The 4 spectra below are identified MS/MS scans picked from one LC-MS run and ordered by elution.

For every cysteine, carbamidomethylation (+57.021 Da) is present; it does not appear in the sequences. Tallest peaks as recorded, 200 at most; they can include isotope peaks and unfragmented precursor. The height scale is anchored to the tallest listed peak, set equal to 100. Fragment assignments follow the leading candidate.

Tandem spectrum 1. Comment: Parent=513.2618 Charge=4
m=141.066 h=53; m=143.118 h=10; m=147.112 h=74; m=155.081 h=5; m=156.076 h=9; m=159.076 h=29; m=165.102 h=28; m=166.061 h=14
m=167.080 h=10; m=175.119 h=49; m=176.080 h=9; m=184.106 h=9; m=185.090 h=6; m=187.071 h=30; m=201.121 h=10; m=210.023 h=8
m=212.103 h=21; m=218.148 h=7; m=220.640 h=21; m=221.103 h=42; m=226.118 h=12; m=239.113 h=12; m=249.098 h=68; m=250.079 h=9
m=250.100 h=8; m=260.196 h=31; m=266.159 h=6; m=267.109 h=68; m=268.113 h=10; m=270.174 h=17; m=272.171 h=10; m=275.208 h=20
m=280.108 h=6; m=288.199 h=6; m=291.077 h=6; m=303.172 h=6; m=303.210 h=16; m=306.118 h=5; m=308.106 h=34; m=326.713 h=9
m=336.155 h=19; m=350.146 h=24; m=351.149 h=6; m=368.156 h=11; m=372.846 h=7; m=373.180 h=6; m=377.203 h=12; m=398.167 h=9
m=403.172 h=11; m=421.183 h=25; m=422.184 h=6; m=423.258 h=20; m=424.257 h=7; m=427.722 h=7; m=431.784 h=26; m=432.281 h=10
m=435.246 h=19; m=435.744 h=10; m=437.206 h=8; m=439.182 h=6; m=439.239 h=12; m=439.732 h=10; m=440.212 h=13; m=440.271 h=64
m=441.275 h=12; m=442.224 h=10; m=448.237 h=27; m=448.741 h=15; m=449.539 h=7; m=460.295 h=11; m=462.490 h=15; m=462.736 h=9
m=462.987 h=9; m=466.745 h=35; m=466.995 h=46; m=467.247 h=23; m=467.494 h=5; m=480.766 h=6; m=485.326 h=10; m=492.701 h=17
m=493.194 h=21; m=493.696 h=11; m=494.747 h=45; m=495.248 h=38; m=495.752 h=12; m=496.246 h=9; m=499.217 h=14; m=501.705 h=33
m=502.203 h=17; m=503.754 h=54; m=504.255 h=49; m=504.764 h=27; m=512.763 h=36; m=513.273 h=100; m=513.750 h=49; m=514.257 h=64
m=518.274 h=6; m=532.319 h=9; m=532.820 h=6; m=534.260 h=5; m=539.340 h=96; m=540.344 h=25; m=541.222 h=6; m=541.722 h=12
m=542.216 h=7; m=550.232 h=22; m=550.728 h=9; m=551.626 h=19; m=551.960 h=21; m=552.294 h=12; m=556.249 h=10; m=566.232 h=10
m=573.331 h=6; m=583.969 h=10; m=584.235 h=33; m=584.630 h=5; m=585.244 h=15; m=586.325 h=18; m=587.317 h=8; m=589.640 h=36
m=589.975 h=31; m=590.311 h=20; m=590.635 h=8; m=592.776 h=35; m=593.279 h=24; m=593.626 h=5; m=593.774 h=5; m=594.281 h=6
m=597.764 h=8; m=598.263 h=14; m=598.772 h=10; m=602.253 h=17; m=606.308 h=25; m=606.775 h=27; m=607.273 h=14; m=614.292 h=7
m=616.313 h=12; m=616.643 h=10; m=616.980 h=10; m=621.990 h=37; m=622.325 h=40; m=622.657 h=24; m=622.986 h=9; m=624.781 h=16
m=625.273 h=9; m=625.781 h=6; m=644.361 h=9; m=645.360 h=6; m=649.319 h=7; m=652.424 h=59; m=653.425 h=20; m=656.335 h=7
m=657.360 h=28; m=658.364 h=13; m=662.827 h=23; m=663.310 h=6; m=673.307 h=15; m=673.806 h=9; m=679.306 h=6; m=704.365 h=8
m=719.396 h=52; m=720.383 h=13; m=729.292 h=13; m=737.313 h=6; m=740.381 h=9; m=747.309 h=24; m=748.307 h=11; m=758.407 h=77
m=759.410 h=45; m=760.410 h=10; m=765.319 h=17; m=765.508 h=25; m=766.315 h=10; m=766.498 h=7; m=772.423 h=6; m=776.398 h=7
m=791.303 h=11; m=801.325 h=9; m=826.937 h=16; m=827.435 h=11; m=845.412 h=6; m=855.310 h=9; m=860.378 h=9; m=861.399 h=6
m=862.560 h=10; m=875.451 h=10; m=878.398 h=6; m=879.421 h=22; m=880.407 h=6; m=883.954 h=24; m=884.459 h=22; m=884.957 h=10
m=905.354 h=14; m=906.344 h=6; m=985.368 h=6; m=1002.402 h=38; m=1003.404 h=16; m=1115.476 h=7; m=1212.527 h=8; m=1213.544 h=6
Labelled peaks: 159.076 [a2+], 175.119 [y1+], 187.071 [b2+], 212.103 [int. GGP], 218.148 [y5+++], 220.640 [y3++], 270.174 [y4++], 303.210 [y2+], 326.713 [y5++], 398.167 [b4+], 431.784 [y7++], 432.281 [y7++ isotope], 440.271 [y3+], 441.275 [y3+ isotope], 460.295 [y8++], 466.745 [y17++++], 466.995 [y17++++ isotope], 467.247 [y17++++ 2nd isotope], 467.494 [y17++++ 3rd isotope], 499.217 [b5+], 532.319 [y10++], 532.820 [y10++ isotope], 539.340 [y4+], 540.344 [y4+ isotope], 551.626 [y15+++], 551.960 [y15+++ isotope], 552.294 [y15+++ 2nd isotope], 566.232 [b11++], 589.640 [y16+++], 589.975 [y16+++ isotope], 590.311 [y16+++ 2nd isotope], 621.990 [y17+++], 622.325 [y17+++ isotope], 622.657 [y17+++ 2nd isotope], 622.986 [y17+++ 3rd isotope], 652.424 [y5+], 653.425 [y5+ isotope], 765.508 [y6+], 826.937 [y15++], 827.435 [y15++ isotope], 862.560 [y7+], 875.451 [y16-NH3++], 883.954 [y16++], 884.459 [y16++ isotope], 884.957 [y16++ 2nd isotope]
Match: ADPNTCRGDSGGPLIVHKR (confident)
Molecular formula: C84H140N30O28S
Bonds covered: 13 of 18

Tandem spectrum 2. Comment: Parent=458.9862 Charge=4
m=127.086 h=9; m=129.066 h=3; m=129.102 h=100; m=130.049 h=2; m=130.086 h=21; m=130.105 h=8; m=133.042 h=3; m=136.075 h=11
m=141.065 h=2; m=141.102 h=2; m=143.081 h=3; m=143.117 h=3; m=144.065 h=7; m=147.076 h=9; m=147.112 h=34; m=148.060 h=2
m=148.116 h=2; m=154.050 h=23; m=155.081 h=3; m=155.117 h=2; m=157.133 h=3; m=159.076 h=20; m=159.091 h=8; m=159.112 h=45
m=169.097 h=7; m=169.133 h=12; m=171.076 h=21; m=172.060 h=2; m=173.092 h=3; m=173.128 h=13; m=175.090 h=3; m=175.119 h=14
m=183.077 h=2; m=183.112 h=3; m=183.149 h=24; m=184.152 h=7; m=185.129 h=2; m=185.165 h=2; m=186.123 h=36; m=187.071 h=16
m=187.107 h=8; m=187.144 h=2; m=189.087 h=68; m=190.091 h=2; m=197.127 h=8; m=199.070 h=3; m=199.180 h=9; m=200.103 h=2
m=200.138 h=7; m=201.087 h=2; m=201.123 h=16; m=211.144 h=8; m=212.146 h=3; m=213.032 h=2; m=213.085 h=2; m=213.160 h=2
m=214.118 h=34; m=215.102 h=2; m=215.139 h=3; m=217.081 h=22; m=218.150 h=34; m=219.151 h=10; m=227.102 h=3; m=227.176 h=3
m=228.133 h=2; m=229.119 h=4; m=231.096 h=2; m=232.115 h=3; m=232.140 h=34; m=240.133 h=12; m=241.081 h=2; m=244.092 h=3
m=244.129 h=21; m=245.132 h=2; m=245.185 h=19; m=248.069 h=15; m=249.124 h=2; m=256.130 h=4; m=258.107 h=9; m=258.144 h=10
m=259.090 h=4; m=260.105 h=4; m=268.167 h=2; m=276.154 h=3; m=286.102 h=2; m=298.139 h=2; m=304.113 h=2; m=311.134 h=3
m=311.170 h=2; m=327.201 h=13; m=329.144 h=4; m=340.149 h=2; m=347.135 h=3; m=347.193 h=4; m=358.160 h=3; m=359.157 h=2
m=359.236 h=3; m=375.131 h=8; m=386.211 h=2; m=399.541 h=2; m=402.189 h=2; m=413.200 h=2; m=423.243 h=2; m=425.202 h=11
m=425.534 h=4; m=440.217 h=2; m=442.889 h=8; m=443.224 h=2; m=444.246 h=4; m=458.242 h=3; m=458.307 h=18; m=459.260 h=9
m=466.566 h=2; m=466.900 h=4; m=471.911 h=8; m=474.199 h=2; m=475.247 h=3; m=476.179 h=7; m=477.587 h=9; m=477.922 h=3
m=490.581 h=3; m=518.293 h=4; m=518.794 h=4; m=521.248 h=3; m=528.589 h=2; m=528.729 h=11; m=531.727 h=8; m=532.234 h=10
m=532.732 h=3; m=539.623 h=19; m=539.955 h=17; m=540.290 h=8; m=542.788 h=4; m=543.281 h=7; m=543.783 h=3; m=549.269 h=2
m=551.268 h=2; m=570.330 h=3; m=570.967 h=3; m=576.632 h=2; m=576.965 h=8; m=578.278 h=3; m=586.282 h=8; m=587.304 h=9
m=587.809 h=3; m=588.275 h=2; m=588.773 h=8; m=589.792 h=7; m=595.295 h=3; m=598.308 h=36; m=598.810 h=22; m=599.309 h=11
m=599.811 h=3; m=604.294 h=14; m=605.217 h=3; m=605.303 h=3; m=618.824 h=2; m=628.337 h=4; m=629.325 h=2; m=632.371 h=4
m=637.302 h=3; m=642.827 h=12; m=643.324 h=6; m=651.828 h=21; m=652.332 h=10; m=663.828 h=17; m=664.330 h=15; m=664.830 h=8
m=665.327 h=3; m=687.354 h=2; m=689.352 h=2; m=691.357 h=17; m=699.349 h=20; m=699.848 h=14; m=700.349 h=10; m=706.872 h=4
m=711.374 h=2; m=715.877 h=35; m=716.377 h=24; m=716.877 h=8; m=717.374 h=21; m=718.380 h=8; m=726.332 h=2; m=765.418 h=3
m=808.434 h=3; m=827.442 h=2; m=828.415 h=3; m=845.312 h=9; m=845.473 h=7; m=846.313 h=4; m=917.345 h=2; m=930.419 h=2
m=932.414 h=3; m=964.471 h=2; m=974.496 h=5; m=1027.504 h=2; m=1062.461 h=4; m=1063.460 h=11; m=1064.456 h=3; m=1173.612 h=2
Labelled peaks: 129.102 [y1-H2O+], 130.086 [y1-NH3+], 130.105 [y1-H2O+ isotope], 147.112 [y1+], 148.116 [y1+ isotope], 189.087 [a2+], 190.091 [a2+ isotope], 199.070 [b2-H2O+], 217.081 [b2+], 258.144 [y2-H2O+], 276.154 [y2+], 286.102 [b3-H2O+], 304.113 [b3+], 311.134 [int. EAQ-H2O], 329.144 [int. EAQ], 347.193 [y3+], 423.243 [y7++], 444.246 [int. ESVK], 475.247 [y4+], 477.587 [y12+++], 477.922 [y12+++ isotope], 539.623 [y14+++], 539.955 [y14+++ isotope], 540.290 [y14+++ 2nd isotope], 542.788 [y9-H2O++], 543.281 [y9-NH3++], 543.783 [y9-NH3++ isotope], 586.282 [y5-H2O+], 587.304 [y10++], 587.809 [y10++ isotope], 604.294 [y5+], 605.303 [y5+ isotope], 642.827 [y11-H2O++], 643.324 [y11-H2O++ isotope], 651.828 [y11++], 652.332 [y11++ isotope], 706.872 [y12-H2O++], 715.877 [y12++], 716.377 [y12++ isotope], 716.877 [y12++ 2nd isotope], 765.418 [y13++], 845.473 [y7+], 1173.612 [y10+]
Match: SESVKEAQEKLEQAEK (confident)
Molecular formula: C76H129N21O31
Bonds covered: 11 of 15

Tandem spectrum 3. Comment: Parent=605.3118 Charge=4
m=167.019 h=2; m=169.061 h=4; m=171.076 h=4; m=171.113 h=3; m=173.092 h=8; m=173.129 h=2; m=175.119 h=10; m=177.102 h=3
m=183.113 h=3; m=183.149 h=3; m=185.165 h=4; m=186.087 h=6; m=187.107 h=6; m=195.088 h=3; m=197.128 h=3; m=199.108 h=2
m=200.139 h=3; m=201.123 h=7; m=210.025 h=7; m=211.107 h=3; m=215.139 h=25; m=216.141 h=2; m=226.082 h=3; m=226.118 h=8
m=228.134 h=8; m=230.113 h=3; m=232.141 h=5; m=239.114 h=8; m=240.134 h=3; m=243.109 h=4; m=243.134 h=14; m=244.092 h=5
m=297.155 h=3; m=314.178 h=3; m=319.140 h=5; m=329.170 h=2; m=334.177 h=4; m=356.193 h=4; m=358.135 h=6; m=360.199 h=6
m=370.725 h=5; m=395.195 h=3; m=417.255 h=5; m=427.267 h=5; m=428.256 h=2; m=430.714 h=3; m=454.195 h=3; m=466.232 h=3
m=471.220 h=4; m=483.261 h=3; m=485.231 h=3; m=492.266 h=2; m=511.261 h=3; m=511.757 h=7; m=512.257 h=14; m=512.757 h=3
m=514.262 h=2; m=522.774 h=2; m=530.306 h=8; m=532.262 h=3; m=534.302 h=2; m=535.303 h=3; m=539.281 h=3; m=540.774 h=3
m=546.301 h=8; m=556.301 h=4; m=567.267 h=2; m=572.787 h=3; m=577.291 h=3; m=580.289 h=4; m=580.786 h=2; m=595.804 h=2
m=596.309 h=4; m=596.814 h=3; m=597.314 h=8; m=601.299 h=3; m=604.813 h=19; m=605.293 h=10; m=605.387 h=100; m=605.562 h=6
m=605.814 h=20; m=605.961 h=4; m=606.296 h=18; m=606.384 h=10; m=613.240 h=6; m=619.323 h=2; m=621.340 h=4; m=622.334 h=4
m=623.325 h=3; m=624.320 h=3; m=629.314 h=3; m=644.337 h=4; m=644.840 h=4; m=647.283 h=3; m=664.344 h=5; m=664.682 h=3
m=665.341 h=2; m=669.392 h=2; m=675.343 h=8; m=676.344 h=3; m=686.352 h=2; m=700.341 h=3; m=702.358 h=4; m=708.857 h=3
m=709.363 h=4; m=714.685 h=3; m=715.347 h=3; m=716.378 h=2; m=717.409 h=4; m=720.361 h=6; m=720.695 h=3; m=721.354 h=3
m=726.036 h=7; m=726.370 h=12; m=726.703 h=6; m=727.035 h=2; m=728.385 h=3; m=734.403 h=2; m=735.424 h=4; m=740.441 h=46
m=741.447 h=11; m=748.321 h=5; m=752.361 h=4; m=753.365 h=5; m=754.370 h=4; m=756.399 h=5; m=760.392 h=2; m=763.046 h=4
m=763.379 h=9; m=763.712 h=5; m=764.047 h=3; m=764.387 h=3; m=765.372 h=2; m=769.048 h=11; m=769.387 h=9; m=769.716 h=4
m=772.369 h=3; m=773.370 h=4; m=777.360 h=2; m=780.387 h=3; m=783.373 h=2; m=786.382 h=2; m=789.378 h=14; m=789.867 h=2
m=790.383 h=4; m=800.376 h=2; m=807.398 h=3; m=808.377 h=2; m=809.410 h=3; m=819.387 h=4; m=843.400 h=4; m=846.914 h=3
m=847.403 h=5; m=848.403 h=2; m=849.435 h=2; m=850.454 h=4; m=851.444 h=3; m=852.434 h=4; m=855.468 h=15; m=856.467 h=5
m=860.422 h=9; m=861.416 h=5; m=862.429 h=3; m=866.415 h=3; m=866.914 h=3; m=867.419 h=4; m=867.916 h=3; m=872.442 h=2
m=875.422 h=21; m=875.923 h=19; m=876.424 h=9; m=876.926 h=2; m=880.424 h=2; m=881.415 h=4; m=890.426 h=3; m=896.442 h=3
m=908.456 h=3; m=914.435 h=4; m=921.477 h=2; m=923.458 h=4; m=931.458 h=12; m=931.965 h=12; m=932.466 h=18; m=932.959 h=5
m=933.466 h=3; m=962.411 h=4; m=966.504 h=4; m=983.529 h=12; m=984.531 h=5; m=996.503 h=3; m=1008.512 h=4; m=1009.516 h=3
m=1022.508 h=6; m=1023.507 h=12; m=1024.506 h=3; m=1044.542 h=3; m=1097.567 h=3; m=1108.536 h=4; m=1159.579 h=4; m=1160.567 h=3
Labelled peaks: 215.139 [a2+], 216.141 [a2+ isotope], 243.134 [b2+], 329.170 [y5-H2O++], 395.195 [y6++], 417.255 [y3+], 427.267 [int. ANKI], 430.714 [y7++], 466.232 [y8++], 514.262 [y9-NH3++], 522.774 [y9++], 539.281 [b5-NH3+], 546.301 [y4+], 580.289 [y10++], 580.786 [y10++ isotope], 644.337 [y11++], 644.840 [y11++ isotope], 664.344 [y17+++], 664.682 [y17+++ isotope], 669.392 [b6+], 675.343 [y5+], 676.344 [y5+ isotope], 700.341 [y12-NH3++], 702.358 [y18+++], 708.857 [y12++], 709.363 [y12++ isotope], 726.036 [y19+++], 726.370 [y19+++ isotope], 726.703 [y19+++ 2nd isotope], 727.035 [y19+++ 3rd isotope], 769.048 [y20+++], 769.387 [y20+++ isotope], 769.716 [y20+++ 2nd isotope], 773.370 [y13++], 789.378 [y6+], 790.383 [y6+ isotope], 843.400 [y7-NH3+], 846.914 [y14++], 855.468 [b8-H2O+], 856.467 [b8-H2O+ isotope], 860.422 [y7+], 866.415 [y15-H2O++], 866.914 [y15-H2O++ isotope], 867.419 [y15-H2O++ 2nd isotope], 867.916 [y15-H2O++ 3rd isotope], 872.442 [b16++], 875.422 [y15++], 875.923 [y15++ isotope], 876.424 [y15++ 2nd isotope], 876.926 [y15++ 3rd isotope], 914.435 [y8-NH3+], 923.458 [y16-NH3++], 931.458 [y8+], 1044.542 [y9+], 1159.579 [y10+]
Match: LEANKIGFEEKDIAANEENRK (confident)
Molecular formula: C103H168N30O37
Bonds covered: 17 of 20

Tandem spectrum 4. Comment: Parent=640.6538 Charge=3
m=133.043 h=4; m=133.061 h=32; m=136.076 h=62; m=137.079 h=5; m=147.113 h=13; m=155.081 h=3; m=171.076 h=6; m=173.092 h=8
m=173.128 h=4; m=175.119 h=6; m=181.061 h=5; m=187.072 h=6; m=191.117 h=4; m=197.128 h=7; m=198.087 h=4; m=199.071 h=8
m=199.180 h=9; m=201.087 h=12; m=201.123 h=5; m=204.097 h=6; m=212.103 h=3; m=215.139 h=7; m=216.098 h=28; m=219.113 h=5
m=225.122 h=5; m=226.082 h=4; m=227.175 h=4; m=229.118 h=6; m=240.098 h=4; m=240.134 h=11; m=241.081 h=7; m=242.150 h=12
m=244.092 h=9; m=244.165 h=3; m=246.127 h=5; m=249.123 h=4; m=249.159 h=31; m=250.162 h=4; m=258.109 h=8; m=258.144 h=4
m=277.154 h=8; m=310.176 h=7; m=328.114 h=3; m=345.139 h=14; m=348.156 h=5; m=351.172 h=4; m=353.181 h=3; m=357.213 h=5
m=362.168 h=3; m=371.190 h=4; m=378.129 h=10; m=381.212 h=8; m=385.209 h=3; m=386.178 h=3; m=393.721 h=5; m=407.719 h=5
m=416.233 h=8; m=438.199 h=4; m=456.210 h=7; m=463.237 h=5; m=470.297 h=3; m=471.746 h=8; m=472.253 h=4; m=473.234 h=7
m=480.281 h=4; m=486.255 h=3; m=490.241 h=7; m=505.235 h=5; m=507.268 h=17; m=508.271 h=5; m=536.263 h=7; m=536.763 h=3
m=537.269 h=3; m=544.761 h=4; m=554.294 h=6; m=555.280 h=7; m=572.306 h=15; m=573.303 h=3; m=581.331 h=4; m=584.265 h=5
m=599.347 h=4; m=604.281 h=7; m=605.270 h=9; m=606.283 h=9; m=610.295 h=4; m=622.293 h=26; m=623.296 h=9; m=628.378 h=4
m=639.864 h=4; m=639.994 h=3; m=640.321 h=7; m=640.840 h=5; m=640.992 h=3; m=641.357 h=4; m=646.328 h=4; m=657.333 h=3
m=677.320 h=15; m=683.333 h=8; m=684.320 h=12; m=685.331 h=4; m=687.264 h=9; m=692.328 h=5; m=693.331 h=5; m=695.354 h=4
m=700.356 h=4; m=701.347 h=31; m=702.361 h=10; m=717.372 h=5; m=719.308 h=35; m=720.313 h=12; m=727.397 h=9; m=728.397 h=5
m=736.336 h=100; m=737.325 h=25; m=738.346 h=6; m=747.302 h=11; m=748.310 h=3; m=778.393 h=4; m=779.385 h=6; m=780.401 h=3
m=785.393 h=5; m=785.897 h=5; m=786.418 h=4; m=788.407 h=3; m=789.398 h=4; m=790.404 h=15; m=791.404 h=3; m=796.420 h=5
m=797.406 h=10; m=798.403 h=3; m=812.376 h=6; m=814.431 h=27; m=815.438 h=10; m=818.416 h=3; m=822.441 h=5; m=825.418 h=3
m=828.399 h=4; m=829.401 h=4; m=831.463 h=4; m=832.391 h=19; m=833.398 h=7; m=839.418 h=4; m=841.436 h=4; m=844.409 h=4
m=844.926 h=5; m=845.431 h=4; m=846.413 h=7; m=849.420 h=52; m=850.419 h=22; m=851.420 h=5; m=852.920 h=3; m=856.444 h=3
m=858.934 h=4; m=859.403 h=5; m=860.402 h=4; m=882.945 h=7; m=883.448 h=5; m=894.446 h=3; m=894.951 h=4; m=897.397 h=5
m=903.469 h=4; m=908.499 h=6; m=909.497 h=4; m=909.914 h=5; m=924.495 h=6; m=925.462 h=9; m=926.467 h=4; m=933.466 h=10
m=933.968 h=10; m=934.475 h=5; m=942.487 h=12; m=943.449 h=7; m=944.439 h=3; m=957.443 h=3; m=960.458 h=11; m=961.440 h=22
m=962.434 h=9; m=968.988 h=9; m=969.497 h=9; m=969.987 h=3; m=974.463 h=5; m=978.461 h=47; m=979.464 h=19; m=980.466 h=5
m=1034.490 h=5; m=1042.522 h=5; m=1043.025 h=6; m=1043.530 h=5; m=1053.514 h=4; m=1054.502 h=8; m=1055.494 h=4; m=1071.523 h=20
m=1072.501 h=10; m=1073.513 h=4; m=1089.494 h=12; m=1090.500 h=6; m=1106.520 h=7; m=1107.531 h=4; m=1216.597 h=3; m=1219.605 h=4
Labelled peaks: 133.061 [y1+], 187.072 [y2-NH3+], 191.117 [int. FA-CO], 198.087 [b2-H2O+], 199.071 [b2-NH3+], 201.123 [int. VE-CO], 204.097 [y2+], 216.098 [b2+], 219.113 [int. FA], 226.082 [int. NE-H2O], 229.118 [int. VE], 240.098 [int. QE-H2O], 240.134 [int. EK-H2O], 242.150 [int. LQ], 244.092 [int. NE], 258.109 [int. QE], 258.144 [int. EK], 328.114 [b3-NH3+], 345.139 [b3+], 353.181 [int. ELQ-H2O], 357.213 [int. EKV], 371.190 [int. ELQ], 386.178 [int. NDR], 407.719 [b7++], 456.210 [b4-NH3+], 463.237 [b8-NH3++], 470.297 [int. KVEL], 471.746 [b8++], 472.253 [b8++ isotope], 473.234 [b4+], 486.255 [int. EKVE], 490.241 [y4-NH3+], 507.268 [y4+], 508.271 [y4+ isotope], 536.263 [b9++], 536.763 [b9++ isotope], 537.269 [b9++ 2nd isotope], 544.761 [y9-H2O++], 554.294 [b5-H2O+], 555.280 [b5-NH3+], 572.306 [b5+], 604.281 [y5-H2O+], 605.270 [y5-NH3+], 622.293 [y5+], 623.296 [y5+ isotope], 683.333 [b6-H2O+], 684.320 [b6-NH3+], 701.347 [b6+], 719.308 [y6-NH3+], 720.313 [y6-NH3+ isotope], 736.336 [y6+], 785.393 [b13++], 785.897 [b13++ isotope], 788.407 [y13++], 796.420 [b7-H2O+], 797.406 [b7-NH3+], 798.403 [b7-NH3+ isotope], 814.431 [b7+], 815.438 [b7+ isotope], 832.391 [y7-NH3+], 833.398 [y7-NH3+ isotope], 844.409 [y14-NH3++], 849.420 [y7+], 850.419 [y7+ isotope], 851.420 [y7+ 2nd isotope], 858.934 [b14++], 894.446 [b15++], 894.951 [b15++ isotope], 925.462 [b8-NH3+], 926.467 [b8-NH3+ isotope], 942.487 [b8+], 960.458 [y8-H2O+], 961.440 [y8-NH3+], 978.461 [y8+], 979.464 [y8+ isotope], 980.466 [y8+ 2nd isotope], 1043.530 [a9+], 1053.514 [b9-H2O+], 1054.502 [b9-NH3+], 1071.523 [b9+], 1089.494 [y9-NH3+], 1090.500 [y9-NH3+ isotope], 1106.520 [y9+], 1107.531 [y9+ isotope], 1219.605 [y10+]
Match: TNEKVELQELNDRFAN (confident)
Molecular formula: C81H130N24O30
Bonds covered: 14 of 15

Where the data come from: The sample was obtained from Homo sapiens. Recorded for this sample: material: lung tissue; clinical group: adjacent non-malignant lung tissue; method: nanoLC-MS/MS, Q Exactive Plus, data-dependent, label-free. Peptides were fragmented with HCD.